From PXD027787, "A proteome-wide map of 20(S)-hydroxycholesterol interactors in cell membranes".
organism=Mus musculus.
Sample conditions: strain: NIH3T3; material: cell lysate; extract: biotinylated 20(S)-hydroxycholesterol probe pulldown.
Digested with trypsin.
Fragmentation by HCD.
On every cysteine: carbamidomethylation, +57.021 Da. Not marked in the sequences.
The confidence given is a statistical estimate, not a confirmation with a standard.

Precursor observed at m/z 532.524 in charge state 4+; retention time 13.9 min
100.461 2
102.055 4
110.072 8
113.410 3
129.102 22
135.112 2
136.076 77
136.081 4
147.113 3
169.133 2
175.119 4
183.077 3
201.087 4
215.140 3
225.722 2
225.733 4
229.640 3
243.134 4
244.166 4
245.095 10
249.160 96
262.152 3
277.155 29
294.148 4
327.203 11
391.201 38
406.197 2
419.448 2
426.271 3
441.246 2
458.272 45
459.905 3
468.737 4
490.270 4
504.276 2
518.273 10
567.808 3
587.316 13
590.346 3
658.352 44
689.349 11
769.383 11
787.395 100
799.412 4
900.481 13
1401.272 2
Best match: KLYEQHHVVQDM[+15.9949]LVPM[+15.9949]K (99%)
Mods: oxidation on M12 and oxidation on M16
Formula: C94H151N25O27S2
Monoisotopic mass: 2126.0653 Da
Bond coverage: 9 of 16
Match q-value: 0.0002
Protein match: Delta(24)-sterol reductase (Dhcr24, Q8VCH6)
Location: 376-392
Protein's organism: Mus musculus
Residues whose order the peaks leave open: K1-H6, Q10-D11, M12-L13
Assignments: immonium E (102.055), immonium H (110.072), y1-H2O+ (129.102), immonium Y (136.076), y1+ (147.113), y2+ (294.148), y3-CH4SO+ (327.203), y3+ (391.201), int LYE (406.197), y4-CH4SO+ (426.271), b11+++ (459.905), b7++ (468.737), y4+ (490.270), b8++ (518.273), b9++ (567.808), b11++ (689.349), b6+ (799.412)